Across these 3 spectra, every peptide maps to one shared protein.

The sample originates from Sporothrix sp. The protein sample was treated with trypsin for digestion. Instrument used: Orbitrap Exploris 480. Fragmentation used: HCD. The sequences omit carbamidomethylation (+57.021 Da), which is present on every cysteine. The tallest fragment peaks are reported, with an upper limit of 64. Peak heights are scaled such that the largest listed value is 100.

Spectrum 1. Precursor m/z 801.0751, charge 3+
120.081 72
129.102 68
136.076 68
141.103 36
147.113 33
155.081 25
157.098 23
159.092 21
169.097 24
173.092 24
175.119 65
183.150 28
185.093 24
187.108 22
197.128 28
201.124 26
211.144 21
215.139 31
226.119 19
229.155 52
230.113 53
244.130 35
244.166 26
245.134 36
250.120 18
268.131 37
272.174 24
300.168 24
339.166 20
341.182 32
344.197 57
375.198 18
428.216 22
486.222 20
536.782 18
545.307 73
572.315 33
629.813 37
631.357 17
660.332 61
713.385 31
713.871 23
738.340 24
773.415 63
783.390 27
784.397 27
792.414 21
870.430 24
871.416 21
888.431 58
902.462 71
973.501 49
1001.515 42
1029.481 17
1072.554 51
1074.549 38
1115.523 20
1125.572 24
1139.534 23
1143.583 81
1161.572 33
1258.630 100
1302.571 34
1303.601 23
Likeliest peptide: KLDLDSESLAAPSTAEIDGLAER (99%)
Annotated peaks:
  175.119 y1
  375.198 y3
  545.307 y5
  660.332 y6
  773.415 y7
  902.462 y8
  973.501 y9
  1074.549 y10
  1161.572 y11
  1258.630 y12
  629.813 y12 2+
  888.431 b8
  1001.515 b9
  1072.554 b10
  536.782 b10 2+
  1143.583 b11
  792.414 y16-NH3 2+
  783.390 b7-H2O
  870.430 b8-H2O
  871.416 b8-NH3
  1125.572 b11-H2O
  141.103 internal AP-CO
  155.081 internal TA-H2O
  157.098 internal PS-CO
  169.097 internal AP
  173.092 internal TA
  185.093 internal PS
  201.124 internal SL
  486.222 internal PSTAE
  784.397 b7-H2O isotope

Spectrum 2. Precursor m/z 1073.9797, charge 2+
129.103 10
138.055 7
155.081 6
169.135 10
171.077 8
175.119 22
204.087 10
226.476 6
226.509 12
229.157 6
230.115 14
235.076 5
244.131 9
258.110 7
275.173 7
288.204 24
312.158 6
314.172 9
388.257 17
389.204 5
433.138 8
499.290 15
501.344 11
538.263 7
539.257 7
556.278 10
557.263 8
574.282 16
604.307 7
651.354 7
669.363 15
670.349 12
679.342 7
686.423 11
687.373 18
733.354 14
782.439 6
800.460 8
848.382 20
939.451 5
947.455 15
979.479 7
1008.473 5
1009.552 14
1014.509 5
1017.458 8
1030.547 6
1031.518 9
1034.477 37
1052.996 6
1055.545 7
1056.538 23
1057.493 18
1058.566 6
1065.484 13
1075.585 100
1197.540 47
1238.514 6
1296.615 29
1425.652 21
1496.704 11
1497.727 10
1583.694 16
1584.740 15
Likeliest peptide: ISESM(+15.99)SAEVYSVDENSDLR (99%)
Annotated peaks:
  175.119 y1
  288.204 y2
  604.307 y5
  733.354 y6
  848.382 y7
  947.455 y8
  1034.477 y9
  1197.540 y10
  1296.615 y11
  1425.652 y12
  1496.704 y13
  1583.694 y14
  1017.458 y9-NH3
  312.158 b3-H2O

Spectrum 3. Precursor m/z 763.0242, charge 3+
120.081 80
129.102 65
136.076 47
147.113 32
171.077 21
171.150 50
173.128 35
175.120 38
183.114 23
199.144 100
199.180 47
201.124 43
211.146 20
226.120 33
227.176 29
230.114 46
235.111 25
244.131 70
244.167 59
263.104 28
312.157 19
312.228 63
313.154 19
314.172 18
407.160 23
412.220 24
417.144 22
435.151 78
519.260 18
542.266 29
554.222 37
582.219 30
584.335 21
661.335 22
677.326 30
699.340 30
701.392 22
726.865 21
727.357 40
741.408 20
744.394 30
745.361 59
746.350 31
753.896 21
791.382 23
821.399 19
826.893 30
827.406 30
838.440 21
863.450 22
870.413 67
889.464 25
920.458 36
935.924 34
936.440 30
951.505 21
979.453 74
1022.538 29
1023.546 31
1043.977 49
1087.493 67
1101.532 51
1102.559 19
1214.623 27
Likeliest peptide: ISESMSAEVYSVDENSDLRR (99%)
Annotated peaks:
  175.120 y1
  677.326 y11 2+
  726.865 y12 2+
  791.382 y13 2+
  826.893 y14 2+
  870.413 y15 2+
  979.453 y17 2+
  1043.977 y18 2+
  1087.493 y19 2+
  201.124 b2
  183.114 b2-H2O
  312.157 b3-H2O
  173.128 a2
  136.076 imm(Y)

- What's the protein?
  V-type proton ATPase subunit a (VPH1, A0ABP0AWR9, Sporothrix eucalyptigena).

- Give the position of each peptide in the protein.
  KLDLDSESLAAPSTAEIDGLAER (86-108), ISESMSAEVYSVDENSDLR (267-285), ISESMSAEVYSVDENSDLRR (267-286).

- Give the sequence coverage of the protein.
  43 of 889 residues covered (5%).